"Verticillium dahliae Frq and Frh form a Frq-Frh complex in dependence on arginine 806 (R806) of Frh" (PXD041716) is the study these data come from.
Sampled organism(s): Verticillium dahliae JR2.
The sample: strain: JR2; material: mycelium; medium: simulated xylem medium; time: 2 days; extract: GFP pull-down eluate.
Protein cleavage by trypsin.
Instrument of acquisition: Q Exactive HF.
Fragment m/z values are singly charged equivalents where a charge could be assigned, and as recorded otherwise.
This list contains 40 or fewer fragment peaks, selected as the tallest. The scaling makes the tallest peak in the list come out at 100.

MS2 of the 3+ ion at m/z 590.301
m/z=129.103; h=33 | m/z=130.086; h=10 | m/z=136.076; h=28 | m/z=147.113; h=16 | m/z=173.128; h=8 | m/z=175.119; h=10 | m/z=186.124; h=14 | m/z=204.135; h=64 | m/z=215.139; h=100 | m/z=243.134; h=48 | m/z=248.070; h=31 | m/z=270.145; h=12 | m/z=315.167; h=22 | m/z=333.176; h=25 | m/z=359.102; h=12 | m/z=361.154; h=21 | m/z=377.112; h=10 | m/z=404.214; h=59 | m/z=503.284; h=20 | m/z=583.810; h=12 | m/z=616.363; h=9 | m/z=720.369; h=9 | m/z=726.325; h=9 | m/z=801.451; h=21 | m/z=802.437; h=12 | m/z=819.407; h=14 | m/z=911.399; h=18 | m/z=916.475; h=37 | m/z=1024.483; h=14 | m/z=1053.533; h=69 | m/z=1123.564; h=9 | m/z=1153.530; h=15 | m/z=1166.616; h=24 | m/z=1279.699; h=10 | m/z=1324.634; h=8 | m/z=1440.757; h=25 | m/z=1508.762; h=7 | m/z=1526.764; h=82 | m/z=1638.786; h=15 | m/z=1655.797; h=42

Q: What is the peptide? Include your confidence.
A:
  IESC[+57.0215]ILHDGQLVAEGK (99%)

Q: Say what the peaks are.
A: a2 = 215.139, y14 = 1526.764, y10 = 1053.533, y2 = 204.135, y4 = 404.214, b2 = 243.134, y15 = 1655.797, y9 = 916.475, y1-H2O = 129.103, int. SC[+57.0215] = 248.070, y3 = 333.176, y11 = 1166.616, y3-H2O = 315.167, int. SC[+57.0215]I = 361.154, y8 = 801.451, y5 = 503.284, y1 = 147.113, b10 = 1153.530, y15-NH3 = 1638.786, y2-H2O = 186.124, y15-H2O++ = 819.407, y11++ = 583.810, int. ESC[+57.0215]-H2O = 359.102, y1-NH3 = 130.086, int. ESC[+57.0215] = 377.112, y12 = 1279.699, y13++ = 720.369, y6 = 616.363, y14-H2O = 1508.762

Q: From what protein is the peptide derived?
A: Amidohydrolase-related domain-containing protein (VDGE_09818, A0A444RNL7), residues 298 to 313; number of other genes with the same peptide: 1.

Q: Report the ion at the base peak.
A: m/z 215.139 represents a2, namely the first 2 residues (IE), charge 1+, minus CO.

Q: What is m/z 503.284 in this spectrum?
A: m/z 503.284 is due to y5, that is, the last 5 residues (VAEGK), charge 1+.